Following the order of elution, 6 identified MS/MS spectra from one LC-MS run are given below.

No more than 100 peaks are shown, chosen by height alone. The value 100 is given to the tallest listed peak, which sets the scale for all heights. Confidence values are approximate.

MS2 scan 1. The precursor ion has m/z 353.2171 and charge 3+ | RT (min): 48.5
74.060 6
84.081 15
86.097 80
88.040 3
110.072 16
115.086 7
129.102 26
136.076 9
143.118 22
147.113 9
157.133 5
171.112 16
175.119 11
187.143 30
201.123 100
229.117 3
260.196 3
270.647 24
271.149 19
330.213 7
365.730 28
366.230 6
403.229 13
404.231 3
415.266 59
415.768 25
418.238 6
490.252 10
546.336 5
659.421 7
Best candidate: DIVALKDRK (99%)
Elemental formula: C46H84N14O14
Calculated mass: 1056.6291 Da
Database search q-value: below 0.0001
Protein match: Citrate synthase (gltA, Q88FA4)
Organism: Pseudomonas putida
Peaks accounted for: 74.060 y1^2, 84.081 K-NH3 immonium, 86.097 L/I immonium, 88.040 a1, 129.102 y1-H2O, 143.118 VA-CO internal, 147.113 y1, 171.112 VA internal, 201.123 a2, 229.117 b2, 330.213 y5^2, 365.730 y6^2, 366.230 y6^2 isotope, 415.266 y7^2, 415.768 y7^2 isotope, 418.238 y3, 546.336 y4, 659.421 y5

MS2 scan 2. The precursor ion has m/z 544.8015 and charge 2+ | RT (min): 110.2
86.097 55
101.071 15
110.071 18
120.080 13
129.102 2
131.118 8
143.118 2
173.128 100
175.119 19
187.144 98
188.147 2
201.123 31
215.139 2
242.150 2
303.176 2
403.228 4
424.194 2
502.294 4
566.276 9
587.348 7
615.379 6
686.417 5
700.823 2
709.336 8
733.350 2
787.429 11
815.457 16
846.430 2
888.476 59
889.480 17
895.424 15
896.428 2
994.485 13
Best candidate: TVTGDLVLDR (99%)
Elemental formula: C46H81N13O17
Calculated mass: 1087.5873 Da
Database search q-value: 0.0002
Protein match: D-alanyl-D-alanine carboxypeptidase (dacB, Q88L37)
Organism: Pseudomonas putida
Peaks accounted for: 86.097 L/I immonium, 173.128 a2, 175.119 y1, 201.123 b2, 403.228 y3, 502.294 y4, 615.379 y5, 787.429 y7, 888.476 y8, 889.480 y8 isotope

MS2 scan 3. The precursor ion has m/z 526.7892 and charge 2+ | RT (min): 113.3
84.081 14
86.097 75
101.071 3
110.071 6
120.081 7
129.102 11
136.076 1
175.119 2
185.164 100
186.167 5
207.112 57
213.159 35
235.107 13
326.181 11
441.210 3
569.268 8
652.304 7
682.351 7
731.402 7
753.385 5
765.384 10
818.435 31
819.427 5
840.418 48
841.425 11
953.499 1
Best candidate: VLSAIQDHLG (99%)
Elemental formula: C46H77N13O15
Calculated mass: 1051.5662 Da
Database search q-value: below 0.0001
Protein match: Lipoprotein (PP_1238, Q88NH1)
Organism: Pseudomonas putida
Peaks accounted for: 86.097 L/I immonium, 101.071 Q immonium, 110.071 H immonium, 185.164 a2, 186.167 a2 isotope, 213.159 b2, 326.181 y3, 441.210 y4, 569.268 y5, 682.351 y6, 753.385 y7, 840.418 y8, 841.425 y8 isotope, 953.499 y9

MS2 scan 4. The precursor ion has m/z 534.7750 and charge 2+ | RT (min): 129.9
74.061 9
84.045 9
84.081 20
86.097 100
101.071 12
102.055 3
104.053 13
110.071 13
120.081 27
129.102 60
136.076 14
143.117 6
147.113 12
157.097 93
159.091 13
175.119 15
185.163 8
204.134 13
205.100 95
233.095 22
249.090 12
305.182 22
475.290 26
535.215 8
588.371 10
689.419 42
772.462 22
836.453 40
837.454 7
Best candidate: TMM(ox)TLGLTGK (99%)
Elemental formula: C44H81N11O15S2
Calculated mass: 1067.5355 Da
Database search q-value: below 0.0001
Protein match: 5-aminovalerate aminotransferase DavT (davT, Q88RB9)
Organism: Pseudomonas putida
Peaks accounted for: 74.061 a1, 84.081 K-NH3 immonium, 86.097 L/I immonium, 104.053 M immonium, 129.102 y1-H2O, 147.113 y1, 204.134 y2, 205.100 a2, 233.095 b2, 249.090 M(ox)T internal, 305.182 y3, 475.290 y5, 588.371 y6, 689.419 y7, 836.453 y8, 837.454 y8 isotope

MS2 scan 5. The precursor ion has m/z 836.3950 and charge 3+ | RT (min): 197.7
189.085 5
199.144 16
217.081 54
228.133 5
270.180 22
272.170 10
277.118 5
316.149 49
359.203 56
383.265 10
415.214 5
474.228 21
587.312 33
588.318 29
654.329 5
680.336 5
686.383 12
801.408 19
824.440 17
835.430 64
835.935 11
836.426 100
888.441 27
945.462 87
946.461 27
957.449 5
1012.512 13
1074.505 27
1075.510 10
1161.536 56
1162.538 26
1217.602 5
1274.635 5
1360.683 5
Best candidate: SEVVEQDGLFELSEGSDVLDSPR (99%)
Elemental formula: C106H167N27O43
Calculated mass: 2506.1711 Da
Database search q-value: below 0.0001
Protein match: PydP transporter, NCS1 nucleoside transporter family (pydP, Q88FQ2)
Organism: Pseudomonas putida
Peaks accounted for: 189.085 a2, 199.144 VV internal, 217.081 b2, 272.170 y2, 277.118 FE internal, 316.149 b3, 359.203 y3, 415.214 b4, 474.228 y4, 587.312 y5, 686.383 y6, 801.408 y7, 888.441 y8, 945.462 y9, 946.461 y9 isotope, 957.449 b9, 1074.505 y10, 1075.510 y10 isotope, 1161.536 y11, 1162.538 y11 isotope

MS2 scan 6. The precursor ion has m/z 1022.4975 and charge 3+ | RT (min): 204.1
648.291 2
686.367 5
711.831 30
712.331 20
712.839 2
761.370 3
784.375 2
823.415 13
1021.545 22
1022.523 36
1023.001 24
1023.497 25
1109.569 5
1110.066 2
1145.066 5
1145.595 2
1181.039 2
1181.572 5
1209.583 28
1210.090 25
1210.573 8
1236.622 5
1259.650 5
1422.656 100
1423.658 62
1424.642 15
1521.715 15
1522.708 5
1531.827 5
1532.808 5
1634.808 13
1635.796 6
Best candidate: GSEQFVEAGGQELVLVPC(cam)LNDHPEWVR (90%)
Elemental formula: C135H205N37O43S
Calculated mass: 3064.4713 Da
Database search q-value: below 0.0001
Protein match: Ferrochelatase (hemH, Q88PV4)
Organism: Pseudomonas putida
Peaks accounted for: 648.291 b6, 686.367 y5, 711.831 y11^2, 712.331 y11^2 isotope, 761.370 y12^2, 823.415 y6, 1109.569 y19^2, 1110.066 y19^2 isotope, 1145.066 y20^2, 1181.572 b22-H2O^2, 1209.583 y21^2, 1210.090 y21^2 isotope, 1422.656 y11, 1423.658 y11 isotope, 1521.715 y12, 1522.708 y12 isotope, 1634.808 y13

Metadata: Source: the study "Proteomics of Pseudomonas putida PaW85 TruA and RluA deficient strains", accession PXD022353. The material is from Pseudomonas putida KT2440. The sample: strain: PaW85 (KT2440 isogenic); material: whole cells; genotype: wild type; medium: M9 glucose + casamino acids; time: mid-log phase. enzyme=trypsin. Analysis was carried out on LTQ Orbitrap XL.